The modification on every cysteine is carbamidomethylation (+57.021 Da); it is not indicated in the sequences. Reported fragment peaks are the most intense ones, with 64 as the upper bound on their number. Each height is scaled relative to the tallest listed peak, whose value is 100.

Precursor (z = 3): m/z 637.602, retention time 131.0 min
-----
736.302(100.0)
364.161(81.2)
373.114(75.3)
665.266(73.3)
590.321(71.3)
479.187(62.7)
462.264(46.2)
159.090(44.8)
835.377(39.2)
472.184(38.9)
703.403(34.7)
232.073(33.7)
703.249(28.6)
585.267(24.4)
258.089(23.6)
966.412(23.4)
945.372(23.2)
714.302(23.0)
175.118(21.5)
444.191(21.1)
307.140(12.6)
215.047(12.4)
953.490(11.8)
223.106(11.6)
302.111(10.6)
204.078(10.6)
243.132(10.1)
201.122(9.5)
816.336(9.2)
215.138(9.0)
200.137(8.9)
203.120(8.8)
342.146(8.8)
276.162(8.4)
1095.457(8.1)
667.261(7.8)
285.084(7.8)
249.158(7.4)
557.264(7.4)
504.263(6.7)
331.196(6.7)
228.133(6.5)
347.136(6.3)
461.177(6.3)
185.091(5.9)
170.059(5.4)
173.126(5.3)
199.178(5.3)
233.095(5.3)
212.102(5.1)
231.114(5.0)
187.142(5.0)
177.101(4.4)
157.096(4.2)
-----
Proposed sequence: ACPCDVLEMVAWDGCK 0.99
Calculated monoisotopic mass: 1909.7831 Da; Share of listed intensity explained: 69%; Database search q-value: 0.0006; Measured neutral mass: 1909.784 Da
What each peak is:
307.140: y2
364.161: y3
479.187: y4
665.266: y5
736.302: y6
835.377: y7
966.412: y8
1095.457: y9
232.073: b2
703.249: b6
816.336: b7
945.372: b8
347.136: y3-NH3
461.177: y4-H2O
204.078: a2
203.120: internal MV-CO
215.138: internal LE-CO
231.114: internal MV
243.132: internal LE
258.089: internal CP
302.111: internal WD
373.114: internal PCD
472.184: internal PCDV
585.267: internal PCDVL
714.302: internal PCDVLE
159.090: imm. W

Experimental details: The proteins underwent trypsin digestion. Instrument of acquisition: Q Exactive.